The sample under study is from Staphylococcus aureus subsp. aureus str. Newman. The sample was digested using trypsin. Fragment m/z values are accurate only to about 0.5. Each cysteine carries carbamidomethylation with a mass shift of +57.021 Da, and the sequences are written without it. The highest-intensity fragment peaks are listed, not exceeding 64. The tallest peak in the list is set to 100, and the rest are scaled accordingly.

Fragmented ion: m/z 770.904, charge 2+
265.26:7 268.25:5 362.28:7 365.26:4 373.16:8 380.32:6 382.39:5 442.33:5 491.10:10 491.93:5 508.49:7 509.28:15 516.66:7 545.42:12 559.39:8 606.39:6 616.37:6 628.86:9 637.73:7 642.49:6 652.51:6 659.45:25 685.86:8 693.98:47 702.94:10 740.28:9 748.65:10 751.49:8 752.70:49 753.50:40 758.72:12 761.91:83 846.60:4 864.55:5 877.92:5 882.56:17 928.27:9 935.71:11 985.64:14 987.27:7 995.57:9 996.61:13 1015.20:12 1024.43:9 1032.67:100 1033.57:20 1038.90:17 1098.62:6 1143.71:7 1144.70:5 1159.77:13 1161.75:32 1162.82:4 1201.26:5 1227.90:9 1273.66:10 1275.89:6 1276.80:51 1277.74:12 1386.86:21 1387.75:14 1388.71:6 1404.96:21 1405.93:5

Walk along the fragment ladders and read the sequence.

The precursor ion at m/z 770.904 carries charge 2+, so its neutral mass is 1539.793 Da.

Start at 19.018 (water plus a proton) and follow the y series from the C-terminus:
y? 268.25: +249.23 = a gap, left open
y? 382.39: +114.14 = N
y? 545.42: +163.03 = Y
y? 659.45: +114.03 = N
y? 935.71: +276.26 = a gap, perhaps E + F, or E + M(+15.99), or L/I + Y
y? 1032.67: +96.96 = P
y? 1161.75: +129.08 = E
y? 1276.80: +115.05 = D
y? 1404.96: +128.16 = K/Q
Gap between the last y ion and the whole peptide (MH+): 135.84 = a gap, left open

Start at 1.007 (a proton) and follow the b series from the N-terminus:
b2 265.26: +264.25 = a gap, perhaps T + Y
b3 380.32: +115.06 = D
b4 509.28: +128.96 = E
b5 606.39: +97.11 = P
b7 882.56: +276.17 = a gap, perhaps E + F, or E + M(+15.99), or L/I + Y
b8 996.61: +114.05 = N
b9 1159.77: +163.16 = Y
b10 1273.66: +113.89 = N
b11 1386.86: +113.20 = L/I
The last b ion falls 135.93 short of MH+ minus water, which corresponds to a gap, left open

These singly charged ions give only part of the sequence: [135.84 Da](K/Q)DEP[276.17 Da]NYNL[135.93 Da]. L stands for leucine or isoleucine, which have the same mass.

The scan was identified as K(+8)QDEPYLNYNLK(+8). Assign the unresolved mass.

135.84 Da is K(+8), whose residues add up to 136.109.
276.17 Da is YL, whose residues add up to 276.147.
135.93 Da is K(+8), whose residues add up to 136.109.
Total: 1539.790 Da calculated, 1539.793 Da from the precursor.

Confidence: near certain, 99%
Ions assigned: [(265.26, "b2"), (268.25, "y2"), (362.28, "b3-H2O"), (365.26, "y3-NH3"), (380.32, "b3"), (382.39, "y3"), (509.28, "b4"), (545.42, "y4"), (606.39, "b5"), (642.49, "y5-NH3"), (659.45, "y5"), (693.98, "b11²⁺ or y11-H2O²⁺"), (702.94, "y11²⁺"), (751.49, "b6-H2O"), (761.91, "parent-H2O²⁺"), (864.55, "b7-H2O"), (882.56, "b7"), (935.71, "y7"), (996.61, "b8"), (1032.67, "y8"), (1033.57, "y8 isotope"), (1143.71, "y9-H2O"), (1159.77, "b9"), (1161.75, "y9"), (1162.82, "y9 isotope"), (1273.66, "b10"), (1276.80, "y10"), (1277.74, "y10 isotope"), (1386.86, "b11"), (1404.96, "y11"), (1405.93, "y11 isotope")]